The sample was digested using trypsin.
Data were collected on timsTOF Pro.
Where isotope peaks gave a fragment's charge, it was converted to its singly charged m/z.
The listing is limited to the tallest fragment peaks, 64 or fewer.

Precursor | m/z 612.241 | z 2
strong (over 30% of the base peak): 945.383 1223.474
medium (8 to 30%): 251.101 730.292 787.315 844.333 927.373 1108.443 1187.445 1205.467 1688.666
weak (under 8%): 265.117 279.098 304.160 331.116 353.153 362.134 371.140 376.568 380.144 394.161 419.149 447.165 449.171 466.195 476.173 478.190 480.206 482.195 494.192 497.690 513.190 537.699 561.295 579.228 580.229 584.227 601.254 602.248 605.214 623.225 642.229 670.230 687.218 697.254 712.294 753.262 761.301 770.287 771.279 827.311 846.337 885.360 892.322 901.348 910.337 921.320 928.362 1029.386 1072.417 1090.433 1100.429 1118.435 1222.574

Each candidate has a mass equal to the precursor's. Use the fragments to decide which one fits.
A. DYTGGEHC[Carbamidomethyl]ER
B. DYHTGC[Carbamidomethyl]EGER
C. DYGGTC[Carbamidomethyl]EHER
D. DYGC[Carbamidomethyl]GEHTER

A

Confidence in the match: very high, 99%
Fragment assignments: 304.160 = y2 | 601.254 = y4 | 730.292 = y5 | 787.315 = y6 | 394.161 = y6^2 | 844.333 = y7 | 945.383 = y8 | 1108.443 = y9 | 279.098 = b2 | 380.144 = b3 | 494.192 = b5 | 623.225 = b6 | 447.165 = y3-NH3 | 584.227 = y4-NH3 | 770.287 = y6-NH3 | 827.311 = y7-NH3 | 927.373 = y8-H2O | 928.362 = y8-NH3 | 1090.433 = y9-H2O | 362.134 = b3-H2O | 419.149 = b4-H2O | 476.173 = b5-H2O | 605.214 = b6-H2O | 251.101 = a2 | 466.195 = a5 | 1223.474 = parent | 265.117 = int. YT